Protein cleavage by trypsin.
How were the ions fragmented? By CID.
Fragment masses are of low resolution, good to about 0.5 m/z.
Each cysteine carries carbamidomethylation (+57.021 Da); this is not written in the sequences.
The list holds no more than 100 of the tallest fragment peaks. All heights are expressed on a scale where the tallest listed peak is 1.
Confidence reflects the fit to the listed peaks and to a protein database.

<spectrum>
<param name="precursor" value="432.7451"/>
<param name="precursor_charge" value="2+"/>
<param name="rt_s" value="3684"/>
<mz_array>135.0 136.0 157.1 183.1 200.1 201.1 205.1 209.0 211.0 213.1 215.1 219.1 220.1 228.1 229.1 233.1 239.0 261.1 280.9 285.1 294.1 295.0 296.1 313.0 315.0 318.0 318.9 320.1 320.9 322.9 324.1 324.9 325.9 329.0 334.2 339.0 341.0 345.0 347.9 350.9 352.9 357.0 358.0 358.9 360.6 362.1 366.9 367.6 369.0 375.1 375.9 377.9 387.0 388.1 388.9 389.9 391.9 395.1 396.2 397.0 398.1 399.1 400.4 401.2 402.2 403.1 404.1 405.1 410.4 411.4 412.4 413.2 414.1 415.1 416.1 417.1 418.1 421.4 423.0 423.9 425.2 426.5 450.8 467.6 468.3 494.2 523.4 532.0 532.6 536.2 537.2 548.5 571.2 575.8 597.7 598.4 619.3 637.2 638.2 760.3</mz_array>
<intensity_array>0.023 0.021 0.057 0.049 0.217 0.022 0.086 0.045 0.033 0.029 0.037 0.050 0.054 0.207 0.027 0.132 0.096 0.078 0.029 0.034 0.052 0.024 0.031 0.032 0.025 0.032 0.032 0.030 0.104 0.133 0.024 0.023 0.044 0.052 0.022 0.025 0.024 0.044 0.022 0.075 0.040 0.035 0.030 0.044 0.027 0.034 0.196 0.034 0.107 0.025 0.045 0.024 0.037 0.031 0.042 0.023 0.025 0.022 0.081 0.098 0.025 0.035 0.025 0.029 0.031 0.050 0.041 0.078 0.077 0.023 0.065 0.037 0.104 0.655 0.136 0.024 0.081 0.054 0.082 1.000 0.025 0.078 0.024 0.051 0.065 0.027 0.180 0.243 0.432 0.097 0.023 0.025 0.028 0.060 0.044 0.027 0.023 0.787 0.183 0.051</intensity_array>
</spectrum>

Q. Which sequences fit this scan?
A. NLTIEFK 95%

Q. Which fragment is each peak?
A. 200.1: a2 | 211.0: b2-NH3 | 228.1: b2 | 294.1: y2 | 414.1: a4 | 423.0: y3 | 423.9: precursor-H2O 2+ | 425.2: b4-NH3 | 536.2: y4 | 537.2: y4 isotope | 571.2: b5 | 637.2: y5 | 638.2: y5 isotope